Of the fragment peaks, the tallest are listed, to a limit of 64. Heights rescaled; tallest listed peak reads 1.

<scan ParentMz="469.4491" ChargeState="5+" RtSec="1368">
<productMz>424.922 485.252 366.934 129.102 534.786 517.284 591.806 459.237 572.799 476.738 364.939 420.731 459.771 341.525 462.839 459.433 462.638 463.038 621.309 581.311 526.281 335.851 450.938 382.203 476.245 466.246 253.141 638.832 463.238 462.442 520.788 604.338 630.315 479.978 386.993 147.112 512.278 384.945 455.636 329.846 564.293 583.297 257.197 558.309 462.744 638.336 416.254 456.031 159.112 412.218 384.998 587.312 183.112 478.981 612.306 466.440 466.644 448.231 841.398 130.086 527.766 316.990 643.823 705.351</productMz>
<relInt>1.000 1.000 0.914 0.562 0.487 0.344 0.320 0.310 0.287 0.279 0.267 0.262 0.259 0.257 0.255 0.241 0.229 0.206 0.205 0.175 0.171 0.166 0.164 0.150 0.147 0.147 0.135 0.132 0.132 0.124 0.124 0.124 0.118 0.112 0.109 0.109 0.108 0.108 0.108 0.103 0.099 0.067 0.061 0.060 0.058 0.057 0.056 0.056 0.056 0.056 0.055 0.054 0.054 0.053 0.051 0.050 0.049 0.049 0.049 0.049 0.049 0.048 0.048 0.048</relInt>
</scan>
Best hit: KKKPNEDEVNQDSVKKNSQK (99%)
Modifications: none
Precursor mass error: -4.2 ppm
Matched intensity: 40%
Backbone bonds with an ion: 11 of 19
Neutral mass: 2342.209 Da
Order not fixed by the main ion series: K3-D7, V14-K15, N17-Q19
Interpreted peaks:
- 129.102: b2^2
- 130.086: y1-17
- 147.112: y1
- 257.197: b2
- 412.218: b7-17^2
- 416.254: y7^2
- 420.731: b7^2
- 459.771: y8^2
- 476.245: y4
- 476.738: b8-17^2
- 485.252: b8^2
- 517.284: y9^2
- 534.786: b9^2
- 572.799: y10-17^2
- 581.311: y10^2
- 587.312: y5-17
- 591.806: b10^2
- 604.338: y5
- 638.336: y11^2

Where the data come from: Sample organism: Homo sapiens. Proteolysis: trypsin. Acquired with HCD fragmentation.